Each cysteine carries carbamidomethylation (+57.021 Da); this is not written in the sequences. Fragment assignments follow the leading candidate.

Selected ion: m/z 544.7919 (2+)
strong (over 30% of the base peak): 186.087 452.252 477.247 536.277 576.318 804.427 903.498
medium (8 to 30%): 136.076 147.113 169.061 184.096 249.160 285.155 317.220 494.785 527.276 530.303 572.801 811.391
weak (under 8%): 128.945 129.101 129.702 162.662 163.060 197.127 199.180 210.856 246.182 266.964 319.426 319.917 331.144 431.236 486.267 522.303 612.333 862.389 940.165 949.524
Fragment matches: 129.101 y1-H2O, 147.113 y1, 169.061 b2-NH3, 186.087 b2, 246.182 y2, 285.155 b3, 317.220 y3, 331.144 VCA internal, 452.252 y7(2+), 477.247 y4, 536.277 p-NH3(2+), 576.318 y5, 612.333 b5, 804.427 y6, 903.498 y7
Candidate: GQVK(+100.02)VCAVK (firm)
Modifications: succinylation on K4; Cleavages seen: 7 of 8; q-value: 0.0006; Neutral mass: 1087.569 Da

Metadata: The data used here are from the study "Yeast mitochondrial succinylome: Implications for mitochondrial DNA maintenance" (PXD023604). The sample material stems from Saccharomyces cerevisiae. enzyme=trypsin. Fragment spectra were generated by HCD and measured on LTQ Orbitrap Elite.